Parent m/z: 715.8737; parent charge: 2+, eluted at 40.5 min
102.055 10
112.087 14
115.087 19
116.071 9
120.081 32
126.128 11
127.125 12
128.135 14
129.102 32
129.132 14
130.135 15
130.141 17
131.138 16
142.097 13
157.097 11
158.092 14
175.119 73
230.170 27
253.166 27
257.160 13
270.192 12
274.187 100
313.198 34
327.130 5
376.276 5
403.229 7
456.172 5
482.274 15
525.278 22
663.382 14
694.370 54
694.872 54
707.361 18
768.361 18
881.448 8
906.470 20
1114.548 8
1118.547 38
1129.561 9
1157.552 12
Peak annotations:
102.055,E immonium
112.087,R-NH3 immonium
120.081,F immonium
129.102,a1
157.097,b1
158.092,y1-NH3
175.119,y1
257.160,y2-NH3
274.187,y2
313.198,b2
327.130,PDN internal
403.229,y3
456.172,PDNE internal
525.278,b4
663.382,y5
707.361,p-NH3++
768.361,b6
881.448,b7
906.470,y7
1118.547,y9
1129.561,a9
1157.552,b9
Suggested sequence: (carb)-IRPDNELFEVR
Posterior probability: 99%
Monoisotopic mass: 1429.7314 Da
Source protein: Golgin subfamily A member 1 (GOLGA1, Q92805)
Residues: 657-667

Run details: The sample was sourced from Homo sapiens. The sample: strain: U1810; material: lung cancer cell line cells; time: 32 h after transfection; method: TMT-10plex, HiRIEF, Q Exactive. The digestion used trypsin. Fragmentation | HCD.